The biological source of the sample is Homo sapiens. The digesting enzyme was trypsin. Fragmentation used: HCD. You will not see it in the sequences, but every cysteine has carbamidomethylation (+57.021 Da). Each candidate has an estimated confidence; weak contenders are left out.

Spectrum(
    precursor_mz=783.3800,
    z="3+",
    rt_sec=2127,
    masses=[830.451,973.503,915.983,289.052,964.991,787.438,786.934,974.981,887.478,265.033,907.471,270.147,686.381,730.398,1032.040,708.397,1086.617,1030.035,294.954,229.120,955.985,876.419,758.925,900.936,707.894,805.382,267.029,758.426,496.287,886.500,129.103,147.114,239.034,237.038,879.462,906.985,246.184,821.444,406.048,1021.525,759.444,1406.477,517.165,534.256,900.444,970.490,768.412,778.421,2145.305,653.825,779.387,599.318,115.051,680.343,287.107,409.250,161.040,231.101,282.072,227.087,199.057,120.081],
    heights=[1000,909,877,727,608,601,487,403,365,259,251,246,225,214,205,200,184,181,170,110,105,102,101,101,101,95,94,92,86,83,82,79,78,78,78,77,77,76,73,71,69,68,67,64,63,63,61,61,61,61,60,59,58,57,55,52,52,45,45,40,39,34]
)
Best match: [Acetyl]-SCIDGNSGTSIQSLRPHSYVK
Reliability: probable
Modified residues: acetylation on the N-terminus
Calculated mass: 2347.1227 Da
Precursor error: -1.9 ppm
Bonds covered: 15 of 20
Species: Homo sapiens
Interpreted peaks: 830.451 y(15)++ | 973.503 y(18)++ | 915.983 y(17)++ | 964.991 y(18)-NH3++ | 787.438 y(14)++ 13C | 786.934 y(14)++ | 887.478 y(16)++ | 907.471 y(17)-NH3++ | 730.398 y(6) | 1086.617 y(9) | 1030.035 y(19)++ | 229.120 internal-ID | 758.925 y(13)++ 13C | 707.894 y(12)++ | 758.426 y(13)++ | 496.287 y(4) | 886.500 y(7) | 129.103 y(1)-H2O | 147.114 y(1) | 906.985 y(17)-H2O++ | 246.184 y(2) | 821.444 y(15)-H2O++ | 1021.525 y(19)-NH3++ | 778.421 y(14)-NH3++ | 599.318 y(10)-NH3++ | 409.250 y(3)